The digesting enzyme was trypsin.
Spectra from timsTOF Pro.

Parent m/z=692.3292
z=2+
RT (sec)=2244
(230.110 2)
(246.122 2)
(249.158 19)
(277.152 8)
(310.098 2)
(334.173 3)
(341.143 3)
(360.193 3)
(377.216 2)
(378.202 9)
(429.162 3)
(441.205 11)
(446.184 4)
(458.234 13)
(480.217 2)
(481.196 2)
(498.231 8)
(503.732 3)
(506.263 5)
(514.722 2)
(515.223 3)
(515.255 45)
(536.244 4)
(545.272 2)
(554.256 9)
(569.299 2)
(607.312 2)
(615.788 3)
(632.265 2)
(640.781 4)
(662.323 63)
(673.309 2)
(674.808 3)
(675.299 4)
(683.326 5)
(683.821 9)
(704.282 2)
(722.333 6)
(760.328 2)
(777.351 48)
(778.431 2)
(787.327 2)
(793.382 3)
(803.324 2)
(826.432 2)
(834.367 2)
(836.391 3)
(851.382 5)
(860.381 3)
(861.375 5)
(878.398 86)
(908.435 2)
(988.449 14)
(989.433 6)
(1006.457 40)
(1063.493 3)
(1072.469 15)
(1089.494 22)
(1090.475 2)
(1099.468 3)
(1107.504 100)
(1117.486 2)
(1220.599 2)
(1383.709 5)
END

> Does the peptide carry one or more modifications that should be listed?
No, there is none to report.

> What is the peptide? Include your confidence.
{"YITQTDFGPGER": "near certain, 99%"}

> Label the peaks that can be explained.
* 249.158 = a2+
* 277.152 = b2+
* 341.143 = int. GPGE
* 360.193 = b3-H2O+
* 378.202 = b3+
* 441.205 = y4-NH3+
* 446.184 = int. TQTD
* 458.234 = y4+
* 498.231 = y5-NH3+
* 503.732 = y9++
* 506.263 = b4+
* 515.255 = y5+
* 554.256 = y10++
* 607.312 = b5+
* 662.323 = y6+
* 683.326 = p-H2O++
* 683.821 = p-NH3++
* 722.333 = b6+
* 760.328 = y7-NH3+
* 777.351 = y7+
* 860.381 = y8-H2O+
* 861.375 = y8-NH3+
* 878.398 = y8+
* 988.449 = y9-H2O+
* 989.433 = y9-NH3+
* 1006.457 = y9+
* 1089.494 = y10-H2O+
* 1090.475 = y10-NH3+
* 1107.504 = y10+
* 1220.599 = y11+

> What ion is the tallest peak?
That peak, m/z 1107.504, is y10+: the last 10 residues (TQTDFGPGER), charge 1+.